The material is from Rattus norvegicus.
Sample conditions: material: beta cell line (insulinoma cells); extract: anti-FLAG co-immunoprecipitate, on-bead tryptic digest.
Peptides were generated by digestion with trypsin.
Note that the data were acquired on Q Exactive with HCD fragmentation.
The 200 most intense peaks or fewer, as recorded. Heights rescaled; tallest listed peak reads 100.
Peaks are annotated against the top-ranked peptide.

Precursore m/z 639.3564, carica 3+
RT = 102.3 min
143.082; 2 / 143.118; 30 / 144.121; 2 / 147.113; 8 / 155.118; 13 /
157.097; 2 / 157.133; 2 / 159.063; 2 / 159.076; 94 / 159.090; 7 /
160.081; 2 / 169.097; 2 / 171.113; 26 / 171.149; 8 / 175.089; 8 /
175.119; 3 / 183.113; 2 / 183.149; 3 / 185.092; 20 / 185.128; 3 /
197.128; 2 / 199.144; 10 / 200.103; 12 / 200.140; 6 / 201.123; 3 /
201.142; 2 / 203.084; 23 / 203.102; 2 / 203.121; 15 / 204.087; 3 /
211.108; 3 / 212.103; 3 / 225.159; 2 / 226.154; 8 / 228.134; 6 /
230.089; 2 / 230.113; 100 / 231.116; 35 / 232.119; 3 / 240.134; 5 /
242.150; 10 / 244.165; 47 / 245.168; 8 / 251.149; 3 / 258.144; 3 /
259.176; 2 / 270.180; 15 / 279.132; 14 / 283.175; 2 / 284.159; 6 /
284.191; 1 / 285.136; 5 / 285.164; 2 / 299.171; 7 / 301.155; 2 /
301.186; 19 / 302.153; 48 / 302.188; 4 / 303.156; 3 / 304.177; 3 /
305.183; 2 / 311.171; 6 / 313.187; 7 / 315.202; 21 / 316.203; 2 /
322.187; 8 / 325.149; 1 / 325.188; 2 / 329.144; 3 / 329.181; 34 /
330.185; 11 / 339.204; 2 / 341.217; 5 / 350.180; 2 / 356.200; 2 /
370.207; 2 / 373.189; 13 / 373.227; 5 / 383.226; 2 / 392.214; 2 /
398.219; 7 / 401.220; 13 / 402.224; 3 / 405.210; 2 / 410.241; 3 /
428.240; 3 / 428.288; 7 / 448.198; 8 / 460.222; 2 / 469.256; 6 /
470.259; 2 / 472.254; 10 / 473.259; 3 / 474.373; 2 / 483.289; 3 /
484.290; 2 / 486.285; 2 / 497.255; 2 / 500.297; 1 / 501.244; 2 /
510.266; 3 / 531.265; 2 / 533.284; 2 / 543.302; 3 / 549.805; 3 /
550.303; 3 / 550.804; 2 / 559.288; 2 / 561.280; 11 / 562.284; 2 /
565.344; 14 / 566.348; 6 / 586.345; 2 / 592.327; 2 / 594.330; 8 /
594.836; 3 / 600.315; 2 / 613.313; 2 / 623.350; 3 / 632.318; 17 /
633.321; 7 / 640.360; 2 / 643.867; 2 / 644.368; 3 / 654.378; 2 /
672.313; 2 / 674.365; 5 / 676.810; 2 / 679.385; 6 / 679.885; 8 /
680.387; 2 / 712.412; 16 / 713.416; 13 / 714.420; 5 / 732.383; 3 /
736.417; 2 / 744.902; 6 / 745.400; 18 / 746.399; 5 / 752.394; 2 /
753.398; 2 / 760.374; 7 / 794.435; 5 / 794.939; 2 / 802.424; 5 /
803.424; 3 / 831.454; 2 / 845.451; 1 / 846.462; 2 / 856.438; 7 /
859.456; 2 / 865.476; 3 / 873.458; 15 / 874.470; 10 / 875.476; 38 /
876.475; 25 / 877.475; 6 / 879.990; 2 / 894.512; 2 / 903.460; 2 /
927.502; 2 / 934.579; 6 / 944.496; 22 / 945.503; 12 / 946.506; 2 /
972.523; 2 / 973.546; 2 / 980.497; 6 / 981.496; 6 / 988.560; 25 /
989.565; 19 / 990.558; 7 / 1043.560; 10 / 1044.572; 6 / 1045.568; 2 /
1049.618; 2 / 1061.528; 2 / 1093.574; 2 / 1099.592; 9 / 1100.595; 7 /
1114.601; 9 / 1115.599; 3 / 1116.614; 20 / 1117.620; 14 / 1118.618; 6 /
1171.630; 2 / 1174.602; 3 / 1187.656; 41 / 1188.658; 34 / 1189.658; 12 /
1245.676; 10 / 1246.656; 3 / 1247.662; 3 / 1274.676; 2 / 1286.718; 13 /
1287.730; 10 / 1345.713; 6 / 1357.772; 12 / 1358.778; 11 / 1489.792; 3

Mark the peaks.
- int. AA, 143.082
- int. AV-CO, 143.118
- int. AV-CO iso1, 144.121
- y1, 147.113
- int. LA-CO, 157.133
- b2, 159.076
- b2 iso1, 160.081
- int. AP, 169.097
- int. AV, 171.113
- int. VV-CO, 171.149
- int. MA-CO, 175.089
- int. LA, 185.128
- int. VV, 199.144
- int. AQ, 200.103
- int. MA, 203.084
- int. VM-CO, 203.121
- int. MA iso1, 204.087
- b3-H2O, 212.103
- y2-H2O, 226.154
- b3, 230.113
- int. VM, 231.116
- int. VM iso1, 232.119
- int. QL, 242.150
- y2, 244.165
- y2 iso1, 245.168
- int. HL, 251.149
- int. AVV, 270.180
- y5++, 283.175
- int. FH, 285.136
- int. VAQ, 299.171
- a4, 301.186
- int. VMA, 302.153
- a4 iso1, 302.188
- int. VMA iso1, 303.156
- b4-H2O, 311.171
- int. AQL, 313.187
- y3, 315.202
- y3 iso1, 316.203
- int. HLA, 322.187
- b4, 329.181
- int. VVM, 330.185
- int. AAVV, 341.217
- int. AVAQ, 370.207
- int. MAVA, 373.189
- int. FHL, 398.219
- int. AVVM, 401.220
- int. AVVM iso1, 402.224
- int. QLY, 405.210
- b5-H2O, 410.241
- y4, 428.288
- int. YFH, 448.198
- int. FHLA, 469.256
- int. FHLA iso1, 470.259
- y9-NH3++, 550.303
- y9-NH3++ iso1, 550.804
- b6, 559.288
- int. LYFH, 561.280
- int. LYFH iso1, 562.284
- y5, 565.344
- y5 iso1, 566.348
- y10++, 594.330
- y10++ iso1, 594.836
- y11++, 643.867
- y11++ iso1, 644.368
- y12++, 679.385
- y12++ iso1, 679.885
- y12++ iso2, 680.387
- y6, 712.412
- y6 iso1, 713.416
- y6 iso2, 714.420
- y13++, 744.902
- y14++, 794.435
- y14++ iso1, 794.939
- y7, 875.476
- y7 iso1, 876.475
- y7 iso2, 877.475
- y8, 988.560
- y8 iso1, 989.565
- y9-NH3, 1099.592
- y9-NH3 iso1, 1100.595
- y9, 1116.614
- y9 iso1, 1117.620
- y9 iso2, 1118.618
- y10, 1187.656
- y10 iso1, 1188.658
- y10 iso2, 1189.658
- y11, 1286.718
- y11 iso1, 1287.730
- y12, 1357.772
- y12 iso1, 1358.778

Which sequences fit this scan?
SAAVVMAVAQLYFHLAPK
Posterior probability: 99%

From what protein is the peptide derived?
AP-3 complex subunit beta (Ap3b2, A0ABK0LE23), residues 360 to 377 (other genes whose proteins hold it: 1).